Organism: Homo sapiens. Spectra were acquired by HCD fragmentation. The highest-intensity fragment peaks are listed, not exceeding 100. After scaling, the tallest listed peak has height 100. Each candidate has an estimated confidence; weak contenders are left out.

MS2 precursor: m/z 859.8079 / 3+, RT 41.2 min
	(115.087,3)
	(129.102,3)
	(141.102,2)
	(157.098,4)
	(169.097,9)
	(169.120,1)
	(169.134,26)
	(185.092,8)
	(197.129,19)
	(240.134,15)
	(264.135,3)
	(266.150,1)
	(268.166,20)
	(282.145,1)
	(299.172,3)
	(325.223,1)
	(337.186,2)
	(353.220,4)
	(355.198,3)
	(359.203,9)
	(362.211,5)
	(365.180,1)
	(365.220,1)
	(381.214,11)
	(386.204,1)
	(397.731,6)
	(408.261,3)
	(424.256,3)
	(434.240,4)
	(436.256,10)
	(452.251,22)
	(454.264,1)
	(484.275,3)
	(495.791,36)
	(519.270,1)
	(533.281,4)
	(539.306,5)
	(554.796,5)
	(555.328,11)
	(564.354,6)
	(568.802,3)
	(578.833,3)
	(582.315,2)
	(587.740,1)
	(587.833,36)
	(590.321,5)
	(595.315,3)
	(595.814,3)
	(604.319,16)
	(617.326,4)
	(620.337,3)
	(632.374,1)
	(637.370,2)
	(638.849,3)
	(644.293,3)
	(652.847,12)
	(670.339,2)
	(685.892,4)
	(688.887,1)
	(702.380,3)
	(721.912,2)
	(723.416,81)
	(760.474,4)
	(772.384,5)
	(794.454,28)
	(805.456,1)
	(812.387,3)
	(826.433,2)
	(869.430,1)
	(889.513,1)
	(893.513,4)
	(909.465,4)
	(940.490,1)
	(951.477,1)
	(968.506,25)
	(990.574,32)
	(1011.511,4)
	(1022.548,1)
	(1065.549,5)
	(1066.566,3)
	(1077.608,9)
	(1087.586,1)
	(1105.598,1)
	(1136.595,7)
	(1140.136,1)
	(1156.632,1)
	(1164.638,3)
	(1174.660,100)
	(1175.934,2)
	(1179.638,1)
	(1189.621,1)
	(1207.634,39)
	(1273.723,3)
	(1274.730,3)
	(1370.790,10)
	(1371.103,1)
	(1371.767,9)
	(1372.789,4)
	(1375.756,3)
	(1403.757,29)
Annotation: 359.203 y3; 555.328 y5; 723.416 y7; 362.211 y7(2+); 794.454 y8; 397.731 y8(2+); 893.513 y9; 990.574 y10; 495.791 y10(2+); 1077.608 y11; 539.306 y11(2+); 1174.660 y12; 587.833 y12(2+); 1273.723 y13; 637.370 y13(2+); 1370.790 y14; 685.892 y14(2+); 805.456 y17(2+); 1140.136 y23(2+); 299.172 b3; 386.204 b4; 644.293 b6; 772.384 b7; 869.430 b8; 968.506 b9; 1065.549 b10; 533.281 b10(2+); 1136.595 b11; 568.802 b11(2+); 1207.634 b12; 604.319 b12(2+); 652.847 b13(2+); 1403.757 b14; 702.380 b14(2+); 578.833 y12-18(2+); 282.145 b3-17; 951.477 b9-17; 1189.621 b12-18; 595.315 b12-18(2+); 595.814 b12-17(2+); 1179.638 a12; 1375.756 a14; 141.102 int. PA-28; 157.098 int. PS-28; 169.097 int. PA; 169.134 int. PV-28; 185.092 int. PS; 197.129 int. PV; 240.134 int. PAA; 266.150 int. PAP; 268.166 int. VPA; 325.223 int. KPV; 337.186 int. PAAP; 355.198 int. EKP; 365.220 int. PVPA; 381.214 int. PVPS; 436.256 int. PVPAA; 452.251 int. PSPVA; 454.264 int. EKPV; 1274.730 y13 isotope
Ranked matches: {"LGQSEEKPVPAAPVPSPVAPAPVPSR": "99%"}
Modified residues: none
Calculated monoisotopic mass: 2576.3962 Da
Error: +2.2 ppm
Intensity explained: 86%
Backbone bonds with an ion: 18 of 25
Source protein: Jupiter microtubule associated homolog 1 (JPT1, Q9UK76)
Location: 116-141
Species: Homo sapiens
Neutral mass: 2576.402 Da
Order taken from the database: L1-Q3, P20-A21, P22-V23, P24-R26